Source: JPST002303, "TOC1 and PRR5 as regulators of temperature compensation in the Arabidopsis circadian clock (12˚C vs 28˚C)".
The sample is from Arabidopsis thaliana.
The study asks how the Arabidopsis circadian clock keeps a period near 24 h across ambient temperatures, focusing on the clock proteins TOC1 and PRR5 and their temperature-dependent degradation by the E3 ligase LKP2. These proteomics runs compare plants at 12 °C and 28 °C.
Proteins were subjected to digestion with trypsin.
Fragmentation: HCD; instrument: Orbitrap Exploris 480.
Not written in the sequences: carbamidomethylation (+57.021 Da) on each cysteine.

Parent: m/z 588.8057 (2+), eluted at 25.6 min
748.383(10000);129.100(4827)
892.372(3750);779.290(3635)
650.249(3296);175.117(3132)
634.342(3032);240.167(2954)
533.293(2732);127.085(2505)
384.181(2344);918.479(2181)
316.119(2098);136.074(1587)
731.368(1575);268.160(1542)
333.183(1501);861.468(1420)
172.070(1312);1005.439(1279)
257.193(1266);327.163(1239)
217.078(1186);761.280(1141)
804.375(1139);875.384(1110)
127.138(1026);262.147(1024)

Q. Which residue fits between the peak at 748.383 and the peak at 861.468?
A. The interval measures 113.085 and matches leucine or isoleucine (L/I), residue mass 113.084.

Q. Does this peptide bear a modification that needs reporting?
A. None to report.

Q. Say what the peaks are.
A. 175.12 y1+; 262.15 y2+; 333.18 y3+; 533.29 y5+; 634.34 y6+; 748.38 y7+; 861.47 y8+; 918.48 y9+; 316.12 b4+

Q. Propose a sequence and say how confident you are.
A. GSNGLNTSLASR, fairly confident, 90%

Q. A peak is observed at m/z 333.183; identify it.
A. The peak at m/z 333.183 belongs to y3+, i.e. the last 3 residues (ASR), charge 1+.

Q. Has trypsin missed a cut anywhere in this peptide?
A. The peptide contains none.

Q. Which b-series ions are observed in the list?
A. b4.

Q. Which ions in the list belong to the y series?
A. y1, y2, y3, y5, y6, y7, y8 and y9.